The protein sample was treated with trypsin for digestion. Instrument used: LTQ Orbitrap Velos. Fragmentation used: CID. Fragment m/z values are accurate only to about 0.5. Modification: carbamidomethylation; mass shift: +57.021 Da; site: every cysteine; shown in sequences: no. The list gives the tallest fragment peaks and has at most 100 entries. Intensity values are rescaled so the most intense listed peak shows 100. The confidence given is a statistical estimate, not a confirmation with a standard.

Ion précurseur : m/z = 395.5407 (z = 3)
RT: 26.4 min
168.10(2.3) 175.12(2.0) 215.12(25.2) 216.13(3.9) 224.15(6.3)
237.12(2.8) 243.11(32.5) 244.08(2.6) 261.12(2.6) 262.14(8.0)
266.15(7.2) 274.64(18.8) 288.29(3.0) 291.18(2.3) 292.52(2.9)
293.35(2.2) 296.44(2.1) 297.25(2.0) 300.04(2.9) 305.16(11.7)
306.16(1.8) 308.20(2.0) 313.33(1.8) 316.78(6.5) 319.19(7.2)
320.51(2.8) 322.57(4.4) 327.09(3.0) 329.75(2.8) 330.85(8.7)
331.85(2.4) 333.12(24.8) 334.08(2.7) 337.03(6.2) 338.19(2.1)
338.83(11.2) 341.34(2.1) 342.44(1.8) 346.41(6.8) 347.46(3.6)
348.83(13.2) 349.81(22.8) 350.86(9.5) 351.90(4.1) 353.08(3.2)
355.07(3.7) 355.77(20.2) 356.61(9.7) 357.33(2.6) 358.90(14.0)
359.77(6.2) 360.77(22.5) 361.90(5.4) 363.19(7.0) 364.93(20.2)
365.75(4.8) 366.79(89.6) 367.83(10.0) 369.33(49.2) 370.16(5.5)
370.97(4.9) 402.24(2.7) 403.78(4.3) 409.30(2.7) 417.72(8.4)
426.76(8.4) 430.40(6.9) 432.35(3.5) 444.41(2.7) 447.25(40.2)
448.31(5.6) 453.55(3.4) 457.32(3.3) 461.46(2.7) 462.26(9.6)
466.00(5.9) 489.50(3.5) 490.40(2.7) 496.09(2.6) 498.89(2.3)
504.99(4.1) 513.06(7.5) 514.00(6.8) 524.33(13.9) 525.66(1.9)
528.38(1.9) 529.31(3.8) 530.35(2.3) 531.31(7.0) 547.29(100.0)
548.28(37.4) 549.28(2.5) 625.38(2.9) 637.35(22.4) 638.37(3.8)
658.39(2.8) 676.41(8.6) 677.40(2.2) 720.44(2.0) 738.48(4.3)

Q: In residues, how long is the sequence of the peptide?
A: The peptide has 11 residues.

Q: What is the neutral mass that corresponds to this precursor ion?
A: From (m/z − 1.00728) × 3 we get 1183.600 Da.

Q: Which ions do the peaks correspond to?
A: 175.12 [y1], 262.14 [y2], 333.12 [y3], 447.25 [y4], 274.64 [y5(2+)], 237.12 [b2], 308.20 [b3], 409.30 [b4], 524.33 [b5], 637.35 [b6], 738.48 [b7], 426.76 [b8(2+)], 462.26 [b9(2+)], 360.77 [b7-H2O(2+)], 417.72 [b8-H2O(2+)], 448.31 [y4+i], 638.37 [b6+i]

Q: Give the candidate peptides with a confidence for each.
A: VHATDITNASR, very strong

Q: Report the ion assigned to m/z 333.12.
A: m/z 333.12 represents y3, namely the last 3 residues (ASR), charge 1+.

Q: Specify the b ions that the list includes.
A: b2, b3, b4, b5, b6, b7, b8 and b9.

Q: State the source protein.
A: Glycerol kinase (glpK, Q600T4, Mesomycoplasma hyopneumoniae), residues 182 to 192.